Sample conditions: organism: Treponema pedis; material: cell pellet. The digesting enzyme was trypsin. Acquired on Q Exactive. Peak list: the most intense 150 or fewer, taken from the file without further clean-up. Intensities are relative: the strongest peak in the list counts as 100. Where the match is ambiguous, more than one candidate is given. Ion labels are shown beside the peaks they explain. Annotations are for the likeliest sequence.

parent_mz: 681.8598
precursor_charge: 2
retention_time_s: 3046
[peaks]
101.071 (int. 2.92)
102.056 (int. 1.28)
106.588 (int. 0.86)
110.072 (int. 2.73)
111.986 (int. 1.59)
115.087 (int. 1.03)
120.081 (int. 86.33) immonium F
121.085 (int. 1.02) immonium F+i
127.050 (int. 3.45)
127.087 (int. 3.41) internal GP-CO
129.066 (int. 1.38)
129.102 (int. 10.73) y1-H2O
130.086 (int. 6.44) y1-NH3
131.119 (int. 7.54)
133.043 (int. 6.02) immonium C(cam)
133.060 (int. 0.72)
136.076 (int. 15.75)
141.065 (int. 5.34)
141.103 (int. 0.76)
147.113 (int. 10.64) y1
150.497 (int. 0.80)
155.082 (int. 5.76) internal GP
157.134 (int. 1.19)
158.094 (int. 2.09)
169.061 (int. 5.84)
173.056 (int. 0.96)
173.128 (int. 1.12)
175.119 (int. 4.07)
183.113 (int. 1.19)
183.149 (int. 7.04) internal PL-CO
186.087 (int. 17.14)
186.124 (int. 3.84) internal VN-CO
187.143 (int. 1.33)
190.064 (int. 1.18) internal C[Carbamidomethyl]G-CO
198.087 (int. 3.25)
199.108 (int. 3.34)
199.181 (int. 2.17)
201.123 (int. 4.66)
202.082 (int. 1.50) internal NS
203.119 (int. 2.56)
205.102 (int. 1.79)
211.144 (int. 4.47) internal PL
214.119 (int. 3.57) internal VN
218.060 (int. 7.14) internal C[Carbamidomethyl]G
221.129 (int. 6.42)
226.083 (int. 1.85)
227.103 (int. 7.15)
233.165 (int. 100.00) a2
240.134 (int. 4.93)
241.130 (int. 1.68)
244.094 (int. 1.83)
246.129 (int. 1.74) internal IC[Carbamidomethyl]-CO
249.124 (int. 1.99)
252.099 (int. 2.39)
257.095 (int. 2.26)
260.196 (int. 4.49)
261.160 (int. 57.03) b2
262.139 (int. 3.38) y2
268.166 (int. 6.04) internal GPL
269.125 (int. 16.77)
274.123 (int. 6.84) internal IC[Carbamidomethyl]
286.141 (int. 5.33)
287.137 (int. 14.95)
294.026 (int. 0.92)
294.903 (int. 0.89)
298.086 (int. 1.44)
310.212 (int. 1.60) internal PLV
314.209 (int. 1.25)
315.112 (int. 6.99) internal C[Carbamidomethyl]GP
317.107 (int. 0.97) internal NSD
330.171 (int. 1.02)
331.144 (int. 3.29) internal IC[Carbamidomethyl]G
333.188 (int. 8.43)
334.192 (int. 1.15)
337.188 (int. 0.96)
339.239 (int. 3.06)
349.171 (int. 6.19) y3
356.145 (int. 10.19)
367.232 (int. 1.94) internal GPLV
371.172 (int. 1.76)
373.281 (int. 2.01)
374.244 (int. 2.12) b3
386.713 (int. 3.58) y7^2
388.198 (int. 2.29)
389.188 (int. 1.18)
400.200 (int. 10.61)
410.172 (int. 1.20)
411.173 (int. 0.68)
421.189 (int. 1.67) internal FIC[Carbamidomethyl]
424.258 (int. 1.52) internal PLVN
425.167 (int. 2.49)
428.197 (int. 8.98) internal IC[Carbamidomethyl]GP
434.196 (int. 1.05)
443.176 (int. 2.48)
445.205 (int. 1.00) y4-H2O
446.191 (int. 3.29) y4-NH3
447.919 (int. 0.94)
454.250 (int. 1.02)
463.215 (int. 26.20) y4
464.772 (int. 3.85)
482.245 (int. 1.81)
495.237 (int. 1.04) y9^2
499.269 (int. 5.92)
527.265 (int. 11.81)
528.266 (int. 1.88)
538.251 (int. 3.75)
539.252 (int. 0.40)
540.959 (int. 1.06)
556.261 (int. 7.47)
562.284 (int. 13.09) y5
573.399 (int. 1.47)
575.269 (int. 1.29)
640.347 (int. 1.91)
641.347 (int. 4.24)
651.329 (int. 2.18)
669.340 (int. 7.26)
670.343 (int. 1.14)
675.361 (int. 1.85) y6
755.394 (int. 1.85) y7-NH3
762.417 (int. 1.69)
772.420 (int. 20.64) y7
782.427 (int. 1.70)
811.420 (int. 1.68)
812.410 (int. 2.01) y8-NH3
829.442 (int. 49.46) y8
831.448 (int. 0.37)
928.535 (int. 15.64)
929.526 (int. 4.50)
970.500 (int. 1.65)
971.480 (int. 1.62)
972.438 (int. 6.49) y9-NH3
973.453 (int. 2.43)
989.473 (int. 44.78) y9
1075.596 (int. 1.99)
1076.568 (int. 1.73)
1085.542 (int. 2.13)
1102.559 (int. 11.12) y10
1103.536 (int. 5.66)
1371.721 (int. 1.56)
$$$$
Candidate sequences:
- LFIC[Carbamidomethyl]GPLVNSDK: 99%
Calculated monoisotopic mass: 1361.7013 Da; Explained intensity: 63%; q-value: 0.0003; Source protein: YCII-related domain-containing protein (TPE_2250, S6A902); Position in protein: 37-48; Precursor neutral mass: 1361.705 Da; Order not fixed by the main ion series: L1-F2